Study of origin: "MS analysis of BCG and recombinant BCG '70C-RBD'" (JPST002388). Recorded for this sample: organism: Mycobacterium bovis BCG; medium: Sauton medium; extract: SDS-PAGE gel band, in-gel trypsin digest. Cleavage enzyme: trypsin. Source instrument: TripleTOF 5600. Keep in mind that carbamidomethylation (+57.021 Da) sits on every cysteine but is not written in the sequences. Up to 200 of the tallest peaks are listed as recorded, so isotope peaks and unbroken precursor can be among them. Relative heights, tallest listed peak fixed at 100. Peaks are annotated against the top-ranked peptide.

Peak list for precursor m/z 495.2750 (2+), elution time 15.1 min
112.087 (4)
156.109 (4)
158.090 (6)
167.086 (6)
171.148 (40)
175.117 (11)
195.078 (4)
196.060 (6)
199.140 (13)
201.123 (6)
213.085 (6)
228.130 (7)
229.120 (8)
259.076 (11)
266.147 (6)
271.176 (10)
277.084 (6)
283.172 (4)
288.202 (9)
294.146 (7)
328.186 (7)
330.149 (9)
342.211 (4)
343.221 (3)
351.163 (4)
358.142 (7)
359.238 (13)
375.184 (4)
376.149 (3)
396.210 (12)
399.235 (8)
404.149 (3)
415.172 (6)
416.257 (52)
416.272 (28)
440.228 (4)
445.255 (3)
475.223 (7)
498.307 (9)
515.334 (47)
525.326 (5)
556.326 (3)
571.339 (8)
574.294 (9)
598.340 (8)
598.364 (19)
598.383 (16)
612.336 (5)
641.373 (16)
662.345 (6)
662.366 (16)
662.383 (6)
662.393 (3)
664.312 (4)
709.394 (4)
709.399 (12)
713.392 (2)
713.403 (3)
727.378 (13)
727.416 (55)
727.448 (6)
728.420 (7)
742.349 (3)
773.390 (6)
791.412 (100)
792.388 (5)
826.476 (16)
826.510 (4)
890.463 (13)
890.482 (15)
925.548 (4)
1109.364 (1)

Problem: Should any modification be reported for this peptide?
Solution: Yes, specifically oxidation on M4.

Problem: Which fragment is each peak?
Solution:
ion	m/z
y1+	175.117
y2+	288.202
y3+	359.238
y4+	416.257
y5+	515.334
y6+	662.366
y7+	791.412
y7++	396.210
y8+	890.482
b3+	328.186
b4+	475.223
b5+	574.294
y1-NH3+	158.090
y2-NH3+	271.176
y3-NH3+	342.211
y4-NH3+	399.235
y5-NH3+	498.307
y7-CH4SO+	727.416
y7-H2O+	773.390
y8-CH4SO+	826.476
a2+	171.148
int. VE-CO	201.123
int. VE	229.120
int. EM(ox)-H2O	259.076
int. EM(ox)	277.084
immonium R-NH3	112.087
y7-CH4SO+ isotope	728.420

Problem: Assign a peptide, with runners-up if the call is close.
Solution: VVEM(ox)VGALR (confident, 99%)

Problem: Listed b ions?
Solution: b3, b4 and b5.